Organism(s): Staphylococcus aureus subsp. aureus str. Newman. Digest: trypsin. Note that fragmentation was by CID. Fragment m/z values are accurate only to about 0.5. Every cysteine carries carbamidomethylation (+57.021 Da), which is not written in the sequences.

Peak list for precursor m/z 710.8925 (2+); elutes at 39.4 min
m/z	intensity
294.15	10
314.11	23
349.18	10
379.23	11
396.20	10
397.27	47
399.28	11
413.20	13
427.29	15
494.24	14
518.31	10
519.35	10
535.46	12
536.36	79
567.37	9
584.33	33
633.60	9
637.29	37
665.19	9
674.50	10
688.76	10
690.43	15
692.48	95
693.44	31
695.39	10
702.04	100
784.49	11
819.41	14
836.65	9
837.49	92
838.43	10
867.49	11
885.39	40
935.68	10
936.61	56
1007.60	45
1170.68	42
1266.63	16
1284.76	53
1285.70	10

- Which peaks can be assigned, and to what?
  prec-H2O(2+) = 702.04 | y8 = 837.49 | y5 = 536.36 | y9 = 936.61 | y12 = 1284.76 | b3-NH3 = 397.27 | y10 = 1007.60 | y11 = 1170.68 | b8 = 885.39 | y6 = 637.29 | b5 = 584.33 | b12 = 1266.63 | y7-H2O = 690.43 | y8-H2O = 819.41 | b8-H2O = 867.49 | b7 = 784.49 | y8 M+1 = 838.43 | y5-NH3 = 519.35 | y12 M+1 = 1285.70 | b3-H2O = 396.20 | y5-H2O = 518.31 | b6-H2O = 695.39 | b5-NH3 = 567.37

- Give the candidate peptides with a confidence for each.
  1. K(+8.01)NYAVEATPGNLK(+8.01) - 99%

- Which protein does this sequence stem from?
  Large ribosomal subunit protein bL9 (rplI, A6QD54), residues 33 to 45.

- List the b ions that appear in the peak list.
  b5, b7, b8 and b12.